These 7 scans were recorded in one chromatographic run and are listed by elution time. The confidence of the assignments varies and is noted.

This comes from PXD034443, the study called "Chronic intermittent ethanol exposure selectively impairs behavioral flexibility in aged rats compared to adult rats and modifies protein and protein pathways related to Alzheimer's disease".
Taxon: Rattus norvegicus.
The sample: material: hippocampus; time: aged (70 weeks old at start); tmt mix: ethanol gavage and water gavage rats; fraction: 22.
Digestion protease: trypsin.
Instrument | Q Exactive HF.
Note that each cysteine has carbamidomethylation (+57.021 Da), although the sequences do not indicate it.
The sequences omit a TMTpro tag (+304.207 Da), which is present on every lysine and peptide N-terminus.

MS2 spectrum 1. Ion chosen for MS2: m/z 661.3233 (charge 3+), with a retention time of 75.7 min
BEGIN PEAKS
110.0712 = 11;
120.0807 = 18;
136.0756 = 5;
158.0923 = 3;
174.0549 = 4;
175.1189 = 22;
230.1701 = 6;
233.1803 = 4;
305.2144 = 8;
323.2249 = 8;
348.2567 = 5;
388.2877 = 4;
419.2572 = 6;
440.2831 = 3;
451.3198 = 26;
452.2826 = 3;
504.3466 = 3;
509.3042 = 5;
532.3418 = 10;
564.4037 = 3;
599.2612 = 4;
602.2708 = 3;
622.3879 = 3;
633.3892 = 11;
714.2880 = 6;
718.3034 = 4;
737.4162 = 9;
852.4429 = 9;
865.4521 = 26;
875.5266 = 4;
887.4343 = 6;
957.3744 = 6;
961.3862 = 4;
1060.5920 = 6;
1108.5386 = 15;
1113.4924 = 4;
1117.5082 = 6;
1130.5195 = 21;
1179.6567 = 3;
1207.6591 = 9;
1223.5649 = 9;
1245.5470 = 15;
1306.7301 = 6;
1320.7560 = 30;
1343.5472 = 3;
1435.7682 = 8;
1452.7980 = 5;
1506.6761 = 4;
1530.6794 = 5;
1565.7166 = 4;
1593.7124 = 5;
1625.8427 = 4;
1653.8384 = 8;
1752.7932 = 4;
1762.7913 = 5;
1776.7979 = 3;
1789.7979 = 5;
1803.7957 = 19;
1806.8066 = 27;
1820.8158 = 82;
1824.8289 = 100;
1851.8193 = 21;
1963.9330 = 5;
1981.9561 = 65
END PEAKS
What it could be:
#1 FGIDDQDFQNSLTR and a sodium ion in place of a proton (+21.982 Da), position not fixed by the fragments (prob. 90%)
Neutral mass: 1980.948 Da
Fragment matches: y1+ at 175.1189, y7+ at 865.4521, y9+ at 1130.5195, y10+ at 1245.5470, y13+ at 1530.6794, b1+ at 452.2826, b2+ at 509.3042, b3+ at 622.3879, b4+ at 737.4162, b5+ at 852.4429, b7+ at 1117.5082, b10+ at 1506.6761, b11+ at 1593.7124, y1-NH3+ at 158.0923, y9-NH3+ at 1113.4924, y11-NH3+ at 1343.5472, a11+ at 1565.7166, parent+ at 1981.9561, F immonium at 120.0807, cleaved tag at 305.2144

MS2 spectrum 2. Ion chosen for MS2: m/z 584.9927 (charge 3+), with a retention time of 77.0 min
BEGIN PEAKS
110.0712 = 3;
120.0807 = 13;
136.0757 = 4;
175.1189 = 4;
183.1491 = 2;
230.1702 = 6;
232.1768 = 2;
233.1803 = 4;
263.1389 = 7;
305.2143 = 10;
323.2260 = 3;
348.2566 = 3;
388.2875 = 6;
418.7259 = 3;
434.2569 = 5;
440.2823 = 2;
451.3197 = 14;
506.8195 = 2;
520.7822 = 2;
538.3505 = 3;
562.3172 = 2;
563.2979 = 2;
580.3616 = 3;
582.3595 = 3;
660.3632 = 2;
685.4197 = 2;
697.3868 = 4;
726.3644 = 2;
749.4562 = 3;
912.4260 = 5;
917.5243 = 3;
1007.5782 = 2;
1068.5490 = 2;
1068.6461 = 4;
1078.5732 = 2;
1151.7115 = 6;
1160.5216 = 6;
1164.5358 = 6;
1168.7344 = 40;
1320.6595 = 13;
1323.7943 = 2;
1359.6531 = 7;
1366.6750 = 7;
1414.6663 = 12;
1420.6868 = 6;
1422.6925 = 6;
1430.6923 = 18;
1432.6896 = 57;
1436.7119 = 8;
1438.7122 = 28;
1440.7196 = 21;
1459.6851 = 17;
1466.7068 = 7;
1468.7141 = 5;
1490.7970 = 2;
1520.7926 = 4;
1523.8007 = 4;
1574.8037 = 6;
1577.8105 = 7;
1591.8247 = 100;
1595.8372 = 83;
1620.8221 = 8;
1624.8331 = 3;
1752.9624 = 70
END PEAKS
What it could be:
#1 EQILEEFSK with a sodium ion in place of a proton (+21.982 Da); the site is not settled (prob. 40%)
Neutral mass: 1751.956 Da
Fragment matches: y1+ at 451.3197, y2+ at 538.3505, y3+ at 685.4197, y4++ at 418.7259, y6+ at 1078.5732, y8++ at 660.3632, b1+ at 434.2569, b2+ at 562.3172, b5+ at 917.5243, b6+ at 1068.5490, parent+ at 1752.9624, F immonium at 120.0807, cleaved tag at 305.2143

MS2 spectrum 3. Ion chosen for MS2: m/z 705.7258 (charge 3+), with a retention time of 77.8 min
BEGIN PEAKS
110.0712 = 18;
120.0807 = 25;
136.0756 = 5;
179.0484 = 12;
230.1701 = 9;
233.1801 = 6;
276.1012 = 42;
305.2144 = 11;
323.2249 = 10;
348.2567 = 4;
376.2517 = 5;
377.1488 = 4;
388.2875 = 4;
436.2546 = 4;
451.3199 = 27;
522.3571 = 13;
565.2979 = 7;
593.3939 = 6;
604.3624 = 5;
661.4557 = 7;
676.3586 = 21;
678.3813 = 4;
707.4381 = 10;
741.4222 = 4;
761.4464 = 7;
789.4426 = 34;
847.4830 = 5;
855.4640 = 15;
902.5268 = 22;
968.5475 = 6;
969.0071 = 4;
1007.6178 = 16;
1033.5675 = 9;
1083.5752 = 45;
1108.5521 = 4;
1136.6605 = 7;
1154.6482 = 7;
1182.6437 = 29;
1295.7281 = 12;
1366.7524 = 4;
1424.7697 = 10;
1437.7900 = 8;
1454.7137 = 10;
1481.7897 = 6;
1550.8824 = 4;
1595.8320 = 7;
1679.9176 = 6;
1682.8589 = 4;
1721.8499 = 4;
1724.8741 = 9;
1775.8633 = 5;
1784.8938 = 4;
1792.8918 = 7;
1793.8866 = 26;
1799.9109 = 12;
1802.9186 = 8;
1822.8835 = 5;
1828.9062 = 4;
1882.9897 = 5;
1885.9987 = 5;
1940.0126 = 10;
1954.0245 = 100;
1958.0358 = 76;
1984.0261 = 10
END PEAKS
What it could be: unknown
Neutral mass: 2114.156 Da

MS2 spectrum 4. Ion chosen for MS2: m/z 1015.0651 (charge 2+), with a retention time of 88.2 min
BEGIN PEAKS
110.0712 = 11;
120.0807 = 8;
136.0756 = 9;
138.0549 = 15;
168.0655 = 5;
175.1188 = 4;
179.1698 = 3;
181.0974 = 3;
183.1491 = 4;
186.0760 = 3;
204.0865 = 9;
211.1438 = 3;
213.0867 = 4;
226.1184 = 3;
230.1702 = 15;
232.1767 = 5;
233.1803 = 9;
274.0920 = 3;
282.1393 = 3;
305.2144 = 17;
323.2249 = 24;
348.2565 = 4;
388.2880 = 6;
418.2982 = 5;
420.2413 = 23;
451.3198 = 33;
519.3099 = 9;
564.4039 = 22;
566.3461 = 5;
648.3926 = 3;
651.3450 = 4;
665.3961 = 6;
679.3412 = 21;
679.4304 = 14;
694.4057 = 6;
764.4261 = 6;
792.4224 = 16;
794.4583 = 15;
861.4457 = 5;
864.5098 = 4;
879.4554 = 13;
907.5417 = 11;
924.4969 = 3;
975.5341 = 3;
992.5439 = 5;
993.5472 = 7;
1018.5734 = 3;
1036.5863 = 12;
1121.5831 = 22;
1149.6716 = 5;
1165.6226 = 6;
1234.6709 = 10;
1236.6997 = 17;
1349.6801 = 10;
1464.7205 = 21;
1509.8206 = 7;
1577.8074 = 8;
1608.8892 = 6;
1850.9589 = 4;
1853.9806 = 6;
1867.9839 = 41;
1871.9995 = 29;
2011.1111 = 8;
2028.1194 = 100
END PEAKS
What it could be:
#1 DVCISLEIDDLK as its M+1 isotope (prob. 99%)
PTMs: only the fixed ones; Monoisotopic mass: 2027.1106 Da; Explained intensity: 60%; Neutral mass: 2028.116 Da (M+1 peak); Stretches of unproven order: none
Fragment matches: y1+ at 451.3198, y2+ at 564.4039, y3+ at 679.4304, y4+ at 794.4583, y5+ at 907.5417, y6+ at 1036.5863, y7+ at 1149.6716, y8+ at 1236.6997, y10+ at 1509.8206, y11+ at 1608.8892, b1+ at 420.2413, b2+ at 519.3099, b3+ at 679.3412, b4+ at 792.4224, b5+ at 879.4554, b6+ at 992.5439, b7+ at 1121.5831, b8+ at 1234.6709, b10+ at 1464.7205, b11+ at 1577.8074, y6-H2O+ at 1018.5734, b5-H2O+ at 861.4457, a3+ at 651.3450, a4+ at 764.4261, parent+ at 2028.1194, cleaved tag at 305.2144, b6+ isotope at 993.5472

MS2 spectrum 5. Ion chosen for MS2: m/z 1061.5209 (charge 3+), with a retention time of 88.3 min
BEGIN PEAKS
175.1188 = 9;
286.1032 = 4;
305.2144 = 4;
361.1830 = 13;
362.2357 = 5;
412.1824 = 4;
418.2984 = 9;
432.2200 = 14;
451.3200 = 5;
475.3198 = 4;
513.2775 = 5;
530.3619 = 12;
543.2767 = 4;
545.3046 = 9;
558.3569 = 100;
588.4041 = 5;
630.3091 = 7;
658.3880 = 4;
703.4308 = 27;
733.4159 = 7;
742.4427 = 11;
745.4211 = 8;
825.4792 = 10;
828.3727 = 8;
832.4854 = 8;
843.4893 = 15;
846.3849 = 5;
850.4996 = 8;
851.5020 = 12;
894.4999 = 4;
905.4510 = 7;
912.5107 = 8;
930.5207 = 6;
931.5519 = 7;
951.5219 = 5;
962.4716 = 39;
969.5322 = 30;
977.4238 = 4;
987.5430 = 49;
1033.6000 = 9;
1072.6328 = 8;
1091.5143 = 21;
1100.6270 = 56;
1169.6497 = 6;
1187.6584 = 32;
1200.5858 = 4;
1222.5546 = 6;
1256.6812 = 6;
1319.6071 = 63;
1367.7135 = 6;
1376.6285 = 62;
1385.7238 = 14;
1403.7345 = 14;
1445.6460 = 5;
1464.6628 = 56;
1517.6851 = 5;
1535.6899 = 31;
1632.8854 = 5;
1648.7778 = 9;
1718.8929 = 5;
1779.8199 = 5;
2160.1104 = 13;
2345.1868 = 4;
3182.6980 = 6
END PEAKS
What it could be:
#1 GPVPSTSGISSEMLASGPMEGCSLLAGER as its M+1 isotope (prob. 99%)
PTMs: only the fixed ones; Monoisotopic mass: 3180.5426 Da; Explained intensity: 70%; Neutral mass: 3181.541 Da (M+1 peak); Stretches of unproven order: P2-V3, P4-S5, S11-E12, M13-A15, G27-E28
Fragment matches: y1+ at 175.1188, y3+ at 361.1830, y4+ at 432.2200, y5+ at 545.3046, y6+ at 658.3880, y7+ at 745.4211, y8+ at 905.4510, y9+ at 962.4716, y10+ at 1091.5143, y11+ at 1222.5546, y12+ at 1319.6071, y13+ at 1376.6285, b1+ at 362.2357, b3+ at 558.3569, b5+ at 742.4427, b6+ at 843.4893, b7+ at 930.5207, b8+ at 987.5430, b9+ at 1100.6270, b10+ at 1187.6584, b12+ at 1403.7345, b15+ at 1718.8929, y14-H2O+ at 1445.6460, y15-NH3+ at 1517.6851, b6-H2O+ at 825.4792, b7-H2O+ at 912.5107, b8-H2O+ at 969.5322, b10-H2O+ at 1169.6497, b11-H2O+ at 1256.6812, b12-H2O+ at 1385.7238, a3+ at 530.3619, a9+ at 1072.6328, PSTSGI internal at 543.2767, cleaved tag at 305.2144

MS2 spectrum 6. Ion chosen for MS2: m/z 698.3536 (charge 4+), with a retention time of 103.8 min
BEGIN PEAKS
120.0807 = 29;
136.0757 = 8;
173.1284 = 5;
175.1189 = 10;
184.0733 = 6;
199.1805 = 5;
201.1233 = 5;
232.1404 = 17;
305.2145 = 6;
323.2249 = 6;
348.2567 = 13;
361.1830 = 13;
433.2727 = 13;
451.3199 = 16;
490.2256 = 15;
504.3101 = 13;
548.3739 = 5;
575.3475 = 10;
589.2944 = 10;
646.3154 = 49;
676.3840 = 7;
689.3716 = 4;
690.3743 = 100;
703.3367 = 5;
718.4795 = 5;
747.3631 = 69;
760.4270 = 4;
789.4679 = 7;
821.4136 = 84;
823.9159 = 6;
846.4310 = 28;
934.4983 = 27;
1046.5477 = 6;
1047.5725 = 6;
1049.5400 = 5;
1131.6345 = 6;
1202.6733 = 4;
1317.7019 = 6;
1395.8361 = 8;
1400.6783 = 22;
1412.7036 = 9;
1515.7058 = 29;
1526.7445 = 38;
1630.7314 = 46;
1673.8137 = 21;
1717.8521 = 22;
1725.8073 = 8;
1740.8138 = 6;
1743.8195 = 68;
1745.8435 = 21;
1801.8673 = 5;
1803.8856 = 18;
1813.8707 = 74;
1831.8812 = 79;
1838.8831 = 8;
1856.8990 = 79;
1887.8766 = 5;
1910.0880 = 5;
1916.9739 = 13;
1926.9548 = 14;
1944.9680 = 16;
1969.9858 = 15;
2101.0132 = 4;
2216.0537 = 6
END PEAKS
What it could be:
#1 QAADMILLDDNFASIVTGVEEGR + a sodium ion in place of a proton (+21.982 Da) (site open) (prob. 90%)
Neutral mass: 2789.385 Da
Fragment matches: y1+ at 175.1189, y2+ at 232.1404, y3+ at 361.1830, y4+ at 490.2256, y5+ at 589.2944, y6+ at 646.3154, y7+ at 747.3631, y8+ at 846.4310, y10+ at 1046.5477, y15+ at 1630.7314, y16+ at 1743.8195, y17+ at 1856.8990, y18+ at 1969.9858, y19+ at 2101.0132, y20+ at 2216.0537, b1+ at 433.2727, b2+ at 504.3101, b3+ at 575.3475, b4+ at 690.3743, b5+ at 821.4136, b6+ at 934.4983, b10+ at 1412.7036, b11+ at 1526.7445, b12+ at 1673.8137, b14+ at 1831.8812, b15+ at 1944.9680, y16-H2O+ at 1725.8073, y17-H2O+ at 1838.8831, b14-H2O+ at 1813.8707, b15-H2O+ at 1926.9548, a14+ at 1803.8856, a15+ at 1916.9739, SI-CO internal at 173.1284, SI internal at 201.1233, F immonium at 120.0807, cleaved tag at 305.2145

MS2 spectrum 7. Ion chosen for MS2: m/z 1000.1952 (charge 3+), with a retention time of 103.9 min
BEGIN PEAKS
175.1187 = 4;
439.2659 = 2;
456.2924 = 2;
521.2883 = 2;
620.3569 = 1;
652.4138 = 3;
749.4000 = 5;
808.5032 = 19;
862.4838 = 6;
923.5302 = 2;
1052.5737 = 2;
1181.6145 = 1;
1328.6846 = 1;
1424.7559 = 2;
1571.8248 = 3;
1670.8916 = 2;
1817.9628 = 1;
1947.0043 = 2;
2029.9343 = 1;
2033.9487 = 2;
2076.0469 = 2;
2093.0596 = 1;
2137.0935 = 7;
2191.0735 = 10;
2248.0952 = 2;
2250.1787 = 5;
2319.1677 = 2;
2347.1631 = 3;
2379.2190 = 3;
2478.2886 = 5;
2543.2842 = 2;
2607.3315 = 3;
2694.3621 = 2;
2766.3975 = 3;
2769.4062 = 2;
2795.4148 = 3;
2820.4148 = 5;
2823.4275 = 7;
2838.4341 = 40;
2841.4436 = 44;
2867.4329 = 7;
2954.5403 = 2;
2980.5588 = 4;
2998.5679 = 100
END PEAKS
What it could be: unknown
Neutral mass: 2997.564 Da